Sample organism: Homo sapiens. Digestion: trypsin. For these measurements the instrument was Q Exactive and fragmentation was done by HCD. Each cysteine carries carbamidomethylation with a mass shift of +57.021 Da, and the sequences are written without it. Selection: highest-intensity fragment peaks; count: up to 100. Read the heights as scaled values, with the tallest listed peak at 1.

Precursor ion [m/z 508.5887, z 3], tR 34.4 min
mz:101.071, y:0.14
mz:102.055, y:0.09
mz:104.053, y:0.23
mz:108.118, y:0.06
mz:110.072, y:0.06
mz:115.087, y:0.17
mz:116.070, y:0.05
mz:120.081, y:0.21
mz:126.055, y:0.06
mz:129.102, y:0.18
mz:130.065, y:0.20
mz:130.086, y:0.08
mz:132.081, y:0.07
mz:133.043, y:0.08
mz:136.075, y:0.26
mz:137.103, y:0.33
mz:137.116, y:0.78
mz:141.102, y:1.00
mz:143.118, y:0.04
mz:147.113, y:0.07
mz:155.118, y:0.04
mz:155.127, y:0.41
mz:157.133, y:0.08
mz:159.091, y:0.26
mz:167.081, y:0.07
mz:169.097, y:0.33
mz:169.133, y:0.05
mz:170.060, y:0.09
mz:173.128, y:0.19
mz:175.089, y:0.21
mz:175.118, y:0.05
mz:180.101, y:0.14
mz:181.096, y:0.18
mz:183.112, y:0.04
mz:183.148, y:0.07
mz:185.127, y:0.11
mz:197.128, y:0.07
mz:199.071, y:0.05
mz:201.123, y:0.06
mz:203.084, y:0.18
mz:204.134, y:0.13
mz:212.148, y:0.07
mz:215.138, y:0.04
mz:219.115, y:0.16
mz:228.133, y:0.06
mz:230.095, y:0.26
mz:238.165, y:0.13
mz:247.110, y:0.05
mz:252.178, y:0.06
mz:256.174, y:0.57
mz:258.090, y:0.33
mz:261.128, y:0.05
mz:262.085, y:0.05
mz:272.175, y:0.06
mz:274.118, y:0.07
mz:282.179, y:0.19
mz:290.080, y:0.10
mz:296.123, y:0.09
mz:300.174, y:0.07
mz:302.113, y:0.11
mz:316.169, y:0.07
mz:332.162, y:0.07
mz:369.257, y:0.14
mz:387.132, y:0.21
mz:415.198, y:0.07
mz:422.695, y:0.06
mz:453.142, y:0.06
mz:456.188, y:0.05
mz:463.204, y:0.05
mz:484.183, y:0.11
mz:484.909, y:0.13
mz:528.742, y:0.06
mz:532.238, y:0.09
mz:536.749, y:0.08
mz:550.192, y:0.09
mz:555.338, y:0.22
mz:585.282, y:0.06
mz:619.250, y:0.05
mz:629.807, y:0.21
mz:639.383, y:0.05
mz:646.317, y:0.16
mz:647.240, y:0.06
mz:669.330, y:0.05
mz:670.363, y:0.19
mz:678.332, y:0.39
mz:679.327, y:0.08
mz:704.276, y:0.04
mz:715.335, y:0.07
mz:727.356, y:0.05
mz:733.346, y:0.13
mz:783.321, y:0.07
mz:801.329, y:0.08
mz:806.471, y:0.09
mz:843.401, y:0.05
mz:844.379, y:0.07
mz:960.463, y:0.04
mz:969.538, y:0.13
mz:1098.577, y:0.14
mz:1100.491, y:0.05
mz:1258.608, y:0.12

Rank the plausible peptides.
APPCEYK(+8)DWLTK(+8)
Est. probability: 99%

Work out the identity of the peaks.
102.055 imm E, 133.043 imm C(cam), 136.075 imm Y, 137.116 y(1)-H2O, 141.102 a(2), 155.127 y(1), 159.091 imm W, 169.097 b(2), 238.165 y(2)-H2O, 256.174 y(2), 369.257 y(3), 387.132 internal PCE, 415.198 internal DWL, 453.142 internal CEY, 484.183 internal PPCE, 484.909 y(11)³⁺, 550.192 internal PCEY, 555.338 y(4), 629.807 y(9)²⁺, 669.330 y(10)-H2O²⁺, 670.363 y(5), 678.332 y(10)²⁺, 801.329 internal PCEYK(+8)D, 806.471 y(6), 969.538 y(7), 1098.577 y(8), 1258.608 y(9)